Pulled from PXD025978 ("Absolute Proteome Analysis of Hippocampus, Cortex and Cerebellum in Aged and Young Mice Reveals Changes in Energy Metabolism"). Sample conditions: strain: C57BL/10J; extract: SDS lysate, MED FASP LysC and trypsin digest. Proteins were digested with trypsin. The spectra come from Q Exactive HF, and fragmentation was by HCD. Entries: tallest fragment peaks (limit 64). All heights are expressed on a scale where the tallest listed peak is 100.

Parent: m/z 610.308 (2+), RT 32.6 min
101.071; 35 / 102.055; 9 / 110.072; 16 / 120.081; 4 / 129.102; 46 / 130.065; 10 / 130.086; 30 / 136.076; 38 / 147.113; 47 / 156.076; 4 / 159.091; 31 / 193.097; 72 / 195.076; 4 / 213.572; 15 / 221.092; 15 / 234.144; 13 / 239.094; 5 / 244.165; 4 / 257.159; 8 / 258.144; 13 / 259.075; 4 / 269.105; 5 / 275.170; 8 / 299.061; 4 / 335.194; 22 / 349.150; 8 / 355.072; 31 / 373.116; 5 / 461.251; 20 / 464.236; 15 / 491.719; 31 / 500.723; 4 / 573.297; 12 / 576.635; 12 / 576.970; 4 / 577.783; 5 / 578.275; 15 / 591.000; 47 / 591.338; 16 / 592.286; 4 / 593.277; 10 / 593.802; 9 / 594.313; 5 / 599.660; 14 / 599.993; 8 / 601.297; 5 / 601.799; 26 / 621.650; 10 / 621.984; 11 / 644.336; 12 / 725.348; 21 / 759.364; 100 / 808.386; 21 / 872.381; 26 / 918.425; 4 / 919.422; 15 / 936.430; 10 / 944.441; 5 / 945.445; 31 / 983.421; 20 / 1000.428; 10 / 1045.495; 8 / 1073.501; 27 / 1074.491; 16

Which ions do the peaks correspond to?
101.07 Imm-Q; 102.06 Imm-E; 129.10 y1-H2O; 130.09 y1-NH3; 147.11 y1; 159.09 Imm-W; 257.16 y2-H2O; 258.14 y2-NH3; 275.17 y2; 461.25 y3; 573.30 b5; 601.30 p-H2O++; 601.80 p-NH3++; 644.34 b6; 759.36 b7; 945.45 b8; 1045.50 y9-H2O; 1073.50 b9

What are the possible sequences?
1) RSLSEADWQK (firm, 99%)

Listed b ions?
b5, b6, b7, b8 and b9.

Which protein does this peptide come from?
Methionine-R-sulfoxide reductase B2, mitochondrial (Msrb2, Q78J03), residues 40 to 49.

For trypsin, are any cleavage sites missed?
Total missed: 1 (after R1).